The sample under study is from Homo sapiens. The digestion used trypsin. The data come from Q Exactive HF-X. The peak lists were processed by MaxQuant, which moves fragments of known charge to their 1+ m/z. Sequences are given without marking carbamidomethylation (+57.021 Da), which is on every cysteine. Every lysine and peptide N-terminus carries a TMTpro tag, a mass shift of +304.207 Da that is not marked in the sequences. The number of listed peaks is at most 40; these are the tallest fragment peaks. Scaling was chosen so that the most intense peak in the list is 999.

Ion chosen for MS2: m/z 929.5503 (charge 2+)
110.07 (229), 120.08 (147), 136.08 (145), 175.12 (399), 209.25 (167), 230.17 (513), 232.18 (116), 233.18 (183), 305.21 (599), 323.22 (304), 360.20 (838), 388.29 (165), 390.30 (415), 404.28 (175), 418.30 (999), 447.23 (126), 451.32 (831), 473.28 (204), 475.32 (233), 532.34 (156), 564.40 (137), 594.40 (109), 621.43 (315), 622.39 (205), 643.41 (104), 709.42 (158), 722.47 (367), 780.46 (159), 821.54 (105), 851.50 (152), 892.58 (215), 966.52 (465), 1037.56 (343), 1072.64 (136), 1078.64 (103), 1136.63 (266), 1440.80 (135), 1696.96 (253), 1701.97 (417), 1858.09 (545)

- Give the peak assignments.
  451.32 is y1, 564.40 is y2, 621.43 is y3, 722.47 is y4, 821.54 is y5, 892.58 is y6, 1078.64 is y8, 1440.80 is y12, 418.30 is b1, 475.32 is b2, 622.39 is b3, 709.42 is b4, 780.46 is b5, 851.50 is b6, 966.52 is b7, 1037.56 is b8, 1136.63 is b9, 390.30 is a1, 594.40 is a3, 1858.09 is precursor, 120.08 is immonium F, 305.21 is cleaved tag

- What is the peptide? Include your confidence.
  IGFSAADAVTGLK [high]

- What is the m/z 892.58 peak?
  The signal at m/z 892.58 corresponds to y6, namely the last 6 residues (AVTGLK), charge 1+.